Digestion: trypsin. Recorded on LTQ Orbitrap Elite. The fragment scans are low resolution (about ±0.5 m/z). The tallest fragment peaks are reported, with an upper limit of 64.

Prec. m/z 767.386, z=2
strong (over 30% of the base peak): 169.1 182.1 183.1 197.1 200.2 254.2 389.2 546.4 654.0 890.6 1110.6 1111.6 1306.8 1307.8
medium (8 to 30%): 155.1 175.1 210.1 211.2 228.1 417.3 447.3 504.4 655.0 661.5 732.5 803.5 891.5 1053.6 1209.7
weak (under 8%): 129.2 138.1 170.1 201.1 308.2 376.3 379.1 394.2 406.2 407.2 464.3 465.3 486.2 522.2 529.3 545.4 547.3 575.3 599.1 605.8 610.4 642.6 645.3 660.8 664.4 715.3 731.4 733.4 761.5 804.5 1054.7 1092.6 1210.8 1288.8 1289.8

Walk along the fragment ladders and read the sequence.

Given a precursor m/z of 767.386 and a charge of 2+, the neutral mass equals 1532.757 Da.

y ladder, starting at 19.018 for water plus a proton, read from the C-terminus:
y1 175.1: +156.1 = R
y3 376.3: +201.2 = a gap that could be N + S
y4 447.3: +71.0 = A
y5 546.4: +99.1 = V
y6 661.5: +115.1 = D
y7 732.5: +71.0 = A
y8 803.5: +71.0 = A
y9 890.6: +87.1 = S
y10 1053.6: +163.0 = Y
y11 1110.6: +57.0 = G
y12 1209.7: +99.1 = V
y13 1306.8: +97.1 = P
The last y ion falls 227.0 short of MH+, which corresponds to a gap that could be A + R, or K/Q + V, or L/I + N

The b series goes from the N-terminus, and its starting value is a proton (1.007):
b2 228.1: +227.1 = a gap that could be A + R, or K/Q + V, or L/I + N
b? 731.4: +503.3 = a stretch of undetermined residues

These singly charged ions give only part of the sequence: [gap 227.1]PVGYSAADVA[gap 201.2]R.

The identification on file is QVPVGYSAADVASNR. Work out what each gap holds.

QV weighs 227.127, for the gap of 227.1.
SN weighs 201.075, for the gap of 201.2.
Total: 1532.758 Da calculated, 1532.757 Da from the precursor.

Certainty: 0.99
Annotated peaks: 175.1 [y1], 200.2 [a2], 210.1 [b2-18], 228.1 [b2], 308.2 [b3-17], 376.3 [y3], 406.2 [b4-18], 407.2 [b4-17], 447.3 [y4], 464.3 [b5-17], 529.3 [y5-17], 546.4 [y5], 547.3 [y5 iso1], 654.0 [y13^2+], 661.5 [y6], 715.3 [y7-17], 731.4 [b7], 732.5 [y7], 733.4 [y7 iso1], 803.5 [y8], 804.5 [y8 iso1], 890.6 [y9], 891.5 [y9 iso1], 1053.6 [y10], 1054.7 [y10 iso1], 1092.6 [y11-18], 1110.6 [y11], 1111.6 [y11 iso1], 1209.7 [y12], 1210.8 [y12 iso1], 1288.8 [y13-18], 1289.8 [y13-17], 1306.8 [y13], 1307.8 [y13 iso1]